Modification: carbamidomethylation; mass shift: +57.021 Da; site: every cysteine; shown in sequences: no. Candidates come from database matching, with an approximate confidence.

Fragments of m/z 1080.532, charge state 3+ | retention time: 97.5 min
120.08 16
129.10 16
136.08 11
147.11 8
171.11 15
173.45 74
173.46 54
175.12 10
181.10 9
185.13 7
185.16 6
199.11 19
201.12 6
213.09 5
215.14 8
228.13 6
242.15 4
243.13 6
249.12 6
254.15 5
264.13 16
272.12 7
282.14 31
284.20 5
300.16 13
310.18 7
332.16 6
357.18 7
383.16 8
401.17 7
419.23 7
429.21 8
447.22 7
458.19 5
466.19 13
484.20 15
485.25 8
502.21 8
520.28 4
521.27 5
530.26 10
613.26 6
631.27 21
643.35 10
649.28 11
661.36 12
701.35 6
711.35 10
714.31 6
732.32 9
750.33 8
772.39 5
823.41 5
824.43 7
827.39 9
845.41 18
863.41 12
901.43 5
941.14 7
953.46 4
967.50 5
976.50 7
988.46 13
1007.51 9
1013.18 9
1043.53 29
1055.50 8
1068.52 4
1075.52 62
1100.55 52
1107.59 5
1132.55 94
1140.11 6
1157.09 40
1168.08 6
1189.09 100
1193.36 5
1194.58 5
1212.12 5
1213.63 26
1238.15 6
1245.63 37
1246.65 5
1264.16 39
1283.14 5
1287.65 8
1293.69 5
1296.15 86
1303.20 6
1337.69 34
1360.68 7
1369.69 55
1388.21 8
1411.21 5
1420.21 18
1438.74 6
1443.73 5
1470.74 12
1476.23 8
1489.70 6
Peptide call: SDPTTFTLINPFM(+15.99)LRPYEFEIPEYFR (confidence 99%)
Modifications: oxidation on M13
Elemental formula: C153H219N33O43S
Intensity explained: 71%
Source protein: Flagellar assembly factor FliW (fliW, A0AA86DZD6)
Location: 34-59
Species: Sulfurospirillum multivorans
Stretches of unproven order: S1-D2, P11-L14, P16-E18, P22-E23, Y24-F25
Peaks accounted for: 120.08: immonium F, 136.08: immonium Y, 171.11: int PT-CO, 175.12: y1, 181.10: int PT-H2O, 199.11: int PT, 213.09: int DP, 215.14: int TL, 228.13: int IN, 243.13: int EI, 249.12: int TF, 272.12: a3, 282.14: int PTT-H2O, 300.16: int PTT, 383.16: b4-H2O, 401.17: b4, 447.22: int PTTF, 484.20: b5-H2O, 485.25: y3, 502.21: b5, 631.27: b6-H2O, 649.28: b6, 661.36: int PTTFTL, 711.35: y5, 732.32: b7-H2O, 750.33: b7, 823.41: y12^2+, 824.43: y6, 845.41: b8-H2O, 863.41: b8, 953.46: y7, 976.50: b9, 1013.18: y24^3+, 1043.53: y16-CH4SO^2+, 1075.52: y16^2+, 1100.55: y8, 1132.55: y17^2+, 1157.09: y18-CH4SO^2+, 1189.09: y18^2+, 1213.63: y19-CH4SO^2+, 1245.63: y19^2+, 1264.16: y20-CH4SO^2+, 1287.65: y20-NH3^2+, 1296.15: y20^2+, 1337.69: y21-CH4SO^2+, 1360.68: y21-H2O^2+, 1369.69: y21^2+, 1388.21: y22-CH4SO^2+, 1411.21: y22-H2O^2+, 1420.21: y22^2+, 1438.74: y23-CH4SO^2+, 1470.74: y23^2+, 1489.70: y11

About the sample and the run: The study's record names Sulfurospirillum multivorans and Sulfurospirillum cavolei NBRC 109482. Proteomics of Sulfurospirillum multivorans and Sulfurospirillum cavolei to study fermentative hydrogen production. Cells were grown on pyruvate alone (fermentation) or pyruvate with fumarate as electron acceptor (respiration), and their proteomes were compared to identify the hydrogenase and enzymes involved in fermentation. Recorded for this sample: material: cells; extract: crude extract, short SDS gel cleanup. The protease here was trypsin. Mass spectrometer: Orbitrap Fusion. Fragmentation method: HCD.